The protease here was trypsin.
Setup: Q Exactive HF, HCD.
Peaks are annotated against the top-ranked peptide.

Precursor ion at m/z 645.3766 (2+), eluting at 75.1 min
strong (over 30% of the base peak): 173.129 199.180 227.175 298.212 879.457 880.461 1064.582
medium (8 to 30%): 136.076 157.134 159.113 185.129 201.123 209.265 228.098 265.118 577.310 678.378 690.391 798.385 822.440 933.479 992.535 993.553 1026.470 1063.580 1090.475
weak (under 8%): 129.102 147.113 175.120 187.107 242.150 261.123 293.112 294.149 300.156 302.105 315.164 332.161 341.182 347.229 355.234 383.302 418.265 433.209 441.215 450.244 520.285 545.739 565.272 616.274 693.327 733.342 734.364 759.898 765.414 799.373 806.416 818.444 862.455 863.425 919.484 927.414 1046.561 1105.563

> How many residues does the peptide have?
Its length is 13 residues.

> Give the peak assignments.
y(1): 147.113
y(3): 347.229
y(4): 418.265
y(6): 678.378
y(7): 765.414
y(8): 822.440
y(9): 879.457
y(10): 992.535
y(11): 1063.580
b(2): 227.175
b(3): 298.212
y(1)-18: 129.102
y(11)-17: 1046.561
a(2): 199.180
int(IA-28): 157.134
int(TV-28): 173.129
int(IA): 185.129
int(TV): 201.123
int(ALG): 242.150
int(PY): 261.123
int(LGGS): 315.164
int(PYA): 332.161
int(IALG): 355.234
int(PYAT): 433.209
immonium Y: 136.076

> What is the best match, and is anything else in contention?
#1 LIALGGSPYATVK [0.99]